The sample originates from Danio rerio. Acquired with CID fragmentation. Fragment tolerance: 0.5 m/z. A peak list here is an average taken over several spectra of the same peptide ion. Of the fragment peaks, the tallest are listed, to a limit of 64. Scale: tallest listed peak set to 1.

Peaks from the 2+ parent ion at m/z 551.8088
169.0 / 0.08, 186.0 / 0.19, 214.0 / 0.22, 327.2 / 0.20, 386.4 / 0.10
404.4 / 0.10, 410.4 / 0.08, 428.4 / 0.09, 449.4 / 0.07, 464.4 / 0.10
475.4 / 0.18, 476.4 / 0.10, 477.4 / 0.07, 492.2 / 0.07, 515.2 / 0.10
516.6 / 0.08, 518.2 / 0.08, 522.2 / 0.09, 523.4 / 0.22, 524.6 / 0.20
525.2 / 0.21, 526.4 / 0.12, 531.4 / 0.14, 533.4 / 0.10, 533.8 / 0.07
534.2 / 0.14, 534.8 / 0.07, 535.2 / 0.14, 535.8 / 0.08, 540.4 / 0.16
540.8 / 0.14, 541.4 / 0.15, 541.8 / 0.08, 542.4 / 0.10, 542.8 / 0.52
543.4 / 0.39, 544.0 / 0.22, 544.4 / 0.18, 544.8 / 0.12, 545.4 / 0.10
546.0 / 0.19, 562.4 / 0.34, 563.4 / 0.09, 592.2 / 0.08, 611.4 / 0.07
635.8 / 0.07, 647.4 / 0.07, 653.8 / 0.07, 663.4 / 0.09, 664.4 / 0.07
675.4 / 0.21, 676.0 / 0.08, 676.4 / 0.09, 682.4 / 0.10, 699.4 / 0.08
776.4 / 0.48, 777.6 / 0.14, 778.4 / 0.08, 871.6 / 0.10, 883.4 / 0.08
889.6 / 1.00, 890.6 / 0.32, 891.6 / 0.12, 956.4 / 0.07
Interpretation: NVLTLSAEQK
Match probability: 99%
Alternatives: none close
Modified residues: none
Elemental formula: C47H83N13O17
Calculated monoisotopic mass: 1101.6030 Da
Intensity explained: 47%
Order taken from the database: N1-V2, E8-Q9
Assignments: 889.6 y8+; 542.8 prec-H2O++; 776.4 y7+; 562.4 y5+; 890.6 y8+ iso1; 523.4 b5-H2O+; 214.0 b2+; 675.4 y6+; 327.2 b3+; 475.4 y4+; 777.6 y7+ iso1; 404.4 y3+; 682.4 b7-NH3+; 871.6 y8-H2O+; 428.4 b4+; 563.4 y5+ iso1; 699.4 b7+; 410.4 b4-H2O+; 956.4 b9+; 611.4 b6-NH3+